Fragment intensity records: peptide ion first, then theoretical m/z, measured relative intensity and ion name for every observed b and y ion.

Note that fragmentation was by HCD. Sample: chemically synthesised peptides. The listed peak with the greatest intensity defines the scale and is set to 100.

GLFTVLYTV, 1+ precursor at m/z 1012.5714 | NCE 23
171.113	1	b_2
219.134	5	y_2
318.181	6	b_3
382.197	5	y_3
419.229	18	b_4
495.281	9	y_4
518.297	73	b_5
594.350	11	y_5
631.381	100	b_6
794.445	98	b_7
842.466	4	y_7
895.492	56	b_8

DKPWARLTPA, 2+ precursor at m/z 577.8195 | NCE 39
187.108	53	y_2
244.129	7	b_2
288.155	3	y_3
341.182	1	b_3
377.703	1	b_6(2+)
434.245	1	b_7(2+)
456.259	10	y_8(2+)
520.306	1	y_9(2+)
557.341	5	y_5
628.378	28	y_6
754.399	2	b_6
814.457	40	y_7
867.484	9	b_7
911.510	100	y_8
968.531	2	b_8

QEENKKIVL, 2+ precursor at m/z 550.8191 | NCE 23
132.102	3	y_1
231.170	30	y_2
258.108	13	b_2
344.254	3	y_3
387.151	3	b_3
435.738	13	b_7(2+)
472.349	3	y_4
485.272	100	b_8(2+)
486.790	3	y_8(2+)
714.487	4	y_6
757.384	10	b_6
843.530	17	y_7
870.468	22	b_7

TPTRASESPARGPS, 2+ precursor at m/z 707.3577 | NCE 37
199.108	19	b_2
203.103	50	y_2
260.124	36	y_3
415.704	4	b_8(2+)
416.225	12	y_4
456.257	16	b_4
464.230	6	b_9(2+)
487.262	5	y_5
527.294	7	b_5
557.784	16	y_11(2+)
577.799	80	b_11(2+)
584.315	51	y_6
606.310	23	b_12(2+)
608.307	14	y_12(2+)
654.836	32	b_13(2+)
656.834	34	y_13(2+)
671.347	100	y_7
743.368	43	b_7
800.390	17	y_8
830.400	35	b_8
887.422	60	y_9
958.459	91	y_10
998.490	28	b_10

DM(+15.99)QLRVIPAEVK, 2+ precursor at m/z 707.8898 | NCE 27
147.113	59	y_1
246.181	100	y_2
263.070	3	b_2
375.224	8	y_3
380.195	5	b_6(2+)
391.128	3	b_3
436.737	7	b_7(2+)
446.261	3	y_4
485.263	7	b_8(2+)
504.212	1	b_4
520.781	7	b_9(2+)
543.314	78	y_5
576.859	5	y_10(2+)
585.303	18	b_10(2+)
634.837	4	b_11(2+)
650.376	62	y_11(2+)
656.398	6	y_6
660.313	3	b_5
755.466	4	y_7
759.382	10	b_6
872.466	96	b_7
911.567	2	y_8
1040.556	16	b_9
1169.598	99	b_10
1268.667	35	b_11